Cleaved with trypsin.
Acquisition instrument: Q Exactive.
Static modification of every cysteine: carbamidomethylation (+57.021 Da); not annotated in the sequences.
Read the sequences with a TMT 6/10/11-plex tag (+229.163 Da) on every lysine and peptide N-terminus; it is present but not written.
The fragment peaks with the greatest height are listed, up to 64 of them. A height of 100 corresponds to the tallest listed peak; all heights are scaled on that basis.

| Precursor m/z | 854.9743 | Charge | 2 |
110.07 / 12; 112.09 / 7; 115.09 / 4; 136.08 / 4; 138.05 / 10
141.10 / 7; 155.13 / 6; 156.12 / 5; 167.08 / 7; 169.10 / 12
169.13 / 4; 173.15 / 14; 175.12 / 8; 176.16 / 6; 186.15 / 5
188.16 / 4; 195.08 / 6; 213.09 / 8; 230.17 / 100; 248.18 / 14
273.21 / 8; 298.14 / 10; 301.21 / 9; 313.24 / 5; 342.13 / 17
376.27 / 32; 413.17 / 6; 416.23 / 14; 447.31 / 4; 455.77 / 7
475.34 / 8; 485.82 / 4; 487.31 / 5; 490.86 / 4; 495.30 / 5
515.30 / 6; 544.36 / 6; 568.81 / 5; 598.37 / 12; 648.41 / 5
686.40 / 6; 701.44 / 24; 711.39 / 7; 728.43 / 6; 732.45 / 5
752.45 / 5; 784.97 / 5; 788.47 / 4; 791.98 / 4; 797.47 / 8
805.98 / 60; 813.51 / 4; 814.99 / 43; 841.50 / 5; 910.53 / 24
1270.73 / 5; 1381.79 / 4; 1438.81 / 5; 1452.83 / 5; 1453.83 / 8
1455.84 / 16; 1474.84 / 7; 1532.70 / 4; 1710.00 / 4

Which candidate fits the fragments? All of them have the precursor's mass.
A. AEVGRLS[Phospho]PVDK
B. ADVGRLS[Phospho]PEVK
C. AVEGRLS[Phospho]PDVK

Candidate B, ADVGRLS[Phospho]PEVK. How many b and y ions does each candidate match? 2 for A, 8 for B and 3 for C.

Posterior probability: 0.99
Ions assigned: 230.17 [cleaved tag] | 805.98 [parent-H3PO4²⁺] | 376.27 [y1] | 701.44 [y4] | 910.53 [b7-H3PO4] | 416.23 [b2] | 598.37 [y9-H3PO4²⁺] | 301.21 [b1] | 475.34 [y2] | 273.21 [a1] | 455.77 [b7-H3PO4²⁺] | 711.39 [b5-NH3] | 112.09 [Imm-R-NH3] | 515.30 [b3] | 728.43 [b5] | 568.81 [b9-H3PO4²⁺] | 841.50 [b6] | 487.31 [a3] | 813.51 [a6]